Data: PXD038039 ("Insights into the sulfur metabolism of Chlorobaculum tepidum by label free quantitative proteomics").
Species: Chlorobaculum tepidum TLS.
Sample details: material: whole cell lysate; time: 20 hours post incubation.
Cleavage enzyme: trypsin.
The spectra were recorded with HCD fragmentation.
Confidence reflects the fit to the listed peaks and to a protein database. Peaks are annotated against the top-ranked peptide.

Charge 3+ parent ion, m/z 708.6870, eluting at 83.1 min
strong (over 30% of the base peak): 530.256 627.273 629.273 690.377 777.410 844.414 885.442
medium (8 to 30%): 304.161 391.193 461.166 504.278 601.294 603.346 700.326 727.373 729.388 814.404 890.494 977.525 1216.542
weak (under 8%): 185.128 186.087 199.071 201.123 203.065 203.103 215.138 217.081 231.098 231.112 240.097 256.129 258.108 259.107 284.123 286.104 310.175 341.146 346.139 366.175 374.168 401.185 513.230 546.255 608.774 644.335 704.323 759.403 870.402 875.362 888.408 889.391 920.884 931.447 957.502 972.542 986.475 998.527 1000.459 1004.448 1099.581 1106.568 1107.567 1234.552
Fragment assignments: 304.161 y2 +ER | 391.193 y3 +S | 504.278 y4 +L | 603.346 y5 +V | 690.377 y6 +S | 777.410 y7 +S | 890.494 y8 +I | 977.525 y9 +S | 1106.568 y10 +E | 844.414 b8 | 931.447 b9 +S | 1234.552 b12 +SES | 374.168 y3-NH3 | 759.403 y7-H2O | 284.123 b3-H2O | 513.230 b5-H2O | 1000.459 b10-H2O | 1216.542 b12-H2O | 608.774 b12-H2O(2+) | 186.087 internal GQ | 199.071 internal SE-H2O | 201.123 internal SI | 203.103 internal TE-CO | 217.081 internal SE | 231.098 internal TE | 240.097 internal EQ-H2O | 258.108 internal EQ | 1107.567 y10 M+1
Peptide matches:
1. ATEQTKGQSSESISSVLSER [99%]
PTMs: none
Chemical formula: C85H146N26O37
Calculated mass: 2123.0342 Da
Matched intensity: 49%
Bond coverage: 11 of 19
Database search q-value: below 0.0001
Organism: Chlorobaculum tepidum
Precursor neutral mass: 2123.039 Da
Order not shown by the fragments: A1-Q8, E19-R20